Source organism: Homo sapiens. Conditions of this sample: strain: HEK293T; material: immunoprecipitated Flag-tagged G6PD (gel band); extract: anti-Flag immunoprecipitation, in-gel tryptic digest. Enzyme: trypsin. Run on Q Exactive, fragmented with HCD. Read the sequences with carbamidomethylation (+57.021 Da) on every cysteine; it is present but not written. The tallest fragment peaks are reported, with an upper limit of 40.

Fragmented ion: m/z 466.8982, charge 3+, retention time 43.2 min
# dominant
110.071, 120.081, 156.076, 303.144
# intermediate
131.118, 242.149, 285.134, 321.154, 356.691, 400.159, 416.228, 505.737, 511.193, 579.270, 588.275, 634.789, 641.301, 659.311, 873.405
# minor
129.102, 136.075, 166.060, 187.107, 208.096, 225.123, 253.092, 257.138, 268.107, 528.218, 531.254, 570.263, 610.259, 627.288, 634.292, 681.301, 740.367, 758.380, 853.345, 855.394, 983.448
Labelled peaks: [(156.076, "y1"), (110.071, "imm(H)"), (303.144, "y2"), (120.081, "imm(F)"), (588.275, "y5"), (659.311, "y6"), (285.134, "y2-H2O"), (634.789, "y11-NH3^2+"), (505.737, "y9^2+"), (873.405, "y8"), (321.154, "b5^2+"), (641.301, "b5"), (579.270, "y10^2+"), (400.159, "int FHD"), (242.149, "b2"), (416.228, "y3"), (758.380, "y7"), (634.292, "y11-H2O^2+"), (225.123, "b2-NH3"), (740.367, "b6"), (983.448, "b9"), (253.092, "int HD"), (855.394, "y8-H2O"), (570.263, "y5-H2O"), (528.218, "int QFHD"), (531.254, "y4")]
First choice: LQFHDVAGDIFH
Reliability: near certain
Precursor mass error: -0.0 ppm; Backbone bonds with an ion: 10 of 11; Source protein: Glucose-6-phosphate 1-dehydrogenase (G6PD, P11413); Taxon: Homo sapiens; Order not fixed by the main ion series: L1-Q2